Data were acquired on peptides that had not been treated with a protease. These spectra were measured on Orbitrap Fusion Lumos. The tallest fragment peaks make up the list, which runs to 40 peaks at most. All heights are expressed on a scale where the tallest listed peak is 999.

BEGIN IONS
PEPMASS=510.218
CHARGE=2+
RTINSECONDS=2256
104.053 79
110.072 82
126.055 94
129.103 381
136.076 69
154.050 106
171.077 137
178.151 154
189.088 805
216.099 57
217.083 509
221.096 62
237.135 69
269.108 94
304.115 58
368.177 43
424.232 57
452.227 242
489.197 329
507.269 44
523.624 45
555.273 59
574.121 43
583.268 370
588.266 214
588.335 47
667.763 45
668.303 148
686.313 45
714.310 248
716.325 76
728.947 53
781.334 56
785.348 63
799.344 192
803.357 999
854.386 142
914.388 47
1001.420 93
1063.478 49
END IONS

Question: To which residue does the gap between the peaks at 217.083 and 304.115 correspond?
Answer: The spacing comes out at 87.032. That corresponds to serine (S), residue mass 87.032.

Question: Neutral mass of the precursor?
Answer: 1018.421 Da. Working: subtract the proton mass 1.00728 from the m/z, then multiply by 2.

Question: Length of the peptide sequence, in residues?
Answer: Number of residues: 9.

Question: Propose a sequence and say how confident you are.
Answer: SESQVHMMA, 0.99

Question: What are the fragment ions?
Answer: y7 at 803.357 | a2 at 189.088 | b2 at 217.083 | y4 at 489.197 | SQVH internal at 452.227 | y5 at 588.266 | b7 at 799.344 | b6 at 668.303 | HM internal at 269.108 | imm. H at 110.072 | imm. M at 104.053 | y6 at 716.325 | VH internal at 237.135 | y7-H2O at 785.348 | y2 at 221.096 | b3 at 304.115 | SQ internal at 216.099 | b7-H2O at 781.334 | y8-H2O at 914.388 | VHM internal at 368.177

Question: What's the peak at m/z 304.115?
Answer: m/z 304.115: b3, the first 3 residues (SES), charge 1+.

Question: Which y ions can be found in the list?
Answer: y2, y4, y5, y6 and y7.

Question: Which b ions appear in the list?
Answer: b2, b3, b6 and b7.